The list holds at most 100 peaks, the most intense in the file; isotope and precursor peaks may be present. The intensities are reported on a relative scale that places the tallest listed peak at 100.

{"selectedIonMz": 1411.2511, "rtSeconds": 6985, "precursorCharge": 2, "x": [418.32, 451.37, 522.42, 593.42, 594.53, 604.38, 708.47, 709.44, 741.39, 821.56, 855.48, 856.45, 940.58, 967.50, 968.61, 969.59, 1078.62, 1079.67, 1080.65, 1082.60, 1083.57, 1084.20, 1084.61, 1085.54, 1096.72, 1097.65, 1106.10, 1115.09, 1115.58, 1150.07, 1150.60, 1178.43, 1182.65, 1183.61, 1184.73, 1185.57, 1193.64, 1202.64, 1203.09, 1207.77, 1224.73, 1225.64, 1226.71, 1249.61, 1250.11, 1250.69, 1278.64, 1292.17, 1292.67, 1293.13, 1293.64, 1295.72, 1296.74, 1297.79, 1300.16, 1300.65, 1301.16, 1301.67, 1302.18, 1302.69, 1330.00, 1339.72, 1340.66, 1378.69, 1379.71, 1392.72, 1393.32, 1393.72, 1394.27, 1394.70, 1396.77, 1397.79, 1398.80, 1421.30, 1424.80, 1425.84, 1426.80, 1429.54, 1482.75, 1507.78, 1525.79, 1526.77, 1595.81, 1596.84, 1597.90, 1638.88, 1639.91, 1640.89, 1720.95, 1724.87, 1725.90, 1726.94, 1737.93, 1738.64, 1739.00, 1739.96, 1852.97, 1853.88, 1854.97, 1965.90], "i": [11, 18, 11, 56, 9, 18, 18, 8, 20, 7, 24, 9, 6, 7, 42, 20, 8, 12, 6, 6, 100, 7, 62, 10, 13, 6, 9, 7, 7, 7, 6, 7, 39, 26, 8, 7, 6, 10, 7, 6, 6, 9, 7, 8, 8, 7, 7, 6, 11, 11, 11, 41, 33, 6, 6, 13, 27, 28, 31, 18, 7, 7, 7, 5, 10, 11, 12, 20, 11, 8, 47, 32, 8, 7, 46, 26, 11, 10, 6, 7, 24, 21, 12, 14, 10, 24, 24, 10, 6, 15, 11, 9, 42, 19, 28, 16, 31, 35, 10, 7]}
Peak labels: y1 +K[+304.2054] 451.37; y2 +A 522.42; y3 +A 593.42; y4 +N[+0.9840] 708.47; y5 +I 821.56; y6 +F 968.61; y7 +Q 1096.72; y8 +E 1225.64; y9 +N 1339.72; y10 +G 1396.77; y11 +E 1525.79; y12 +L 1638.88; y13 +V 1737.93; y14 +D 1852.97; y19^2+ 1202.64; b1 +[+304.2054]-L 418.32; b3 +GE 604.38; b4 +H 741.39; b5 +N[+0.9840] 856.45; b6 +I 969.59; b8 +DV 1183.61; b11 +LEG 1482.75; b12 +N 1596.84; b13 +E 1725.90; b17^2+ 1115.09; b18^2+ +A 1150.60; y7-H2O 1078.62; y7-NH3 1079.67; y8-H2O 1207.77; y10-H2O 1378.69; y10-NH3 1379.71; y11-H2O 1507.78; y13-NH3 1720.95; y19-H2O^2+ 1193.64; b9-H2O 1278.64; y3 iso1 594.53; y4 iso1 709.44; y7-NH3 iso1 1080.65; y7 iso1 1097.65; b8 iso1 1184.73; y8 iso1 1226.71; y9 iso1 1340.66; y10 iso1 1397.79; y11 iso1 1526.77; b12 iso1 1597.90; y12 iso1 1639.91; b13 iso1 1726.94
Top candidate: [+304.2054]-LGEHN[+0.9840]IDVLEGNEQFIN[+0.9840]AAK[+304.2054] (confidence 85%); alternatively [+304.2054]-LGEHNIDVLEGNEQFIN[+0.9840]AAK[+304.2054] selected as M+1 (confidence 10%)
Mods: an iTRAQ 8-plex tag on the N-terminus, deamidation on N5, deamidation on N17 and an iTRAQ 8-plex tag on K20
Formula: C110[13C]14H197N31[15N]2O41
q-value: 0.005
From protein: Trypsin (P00761)
Residues: 58-77
Precursor neutral mass: 2820.488 Da

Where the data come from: Organism of origin: Homo sapiens. The enzyme used for digestion was trypsin. Fragment spectra were generated by CID and measured on Orbitrap Fusion ETD. Fragment m/z values are accurate only to about 0.5.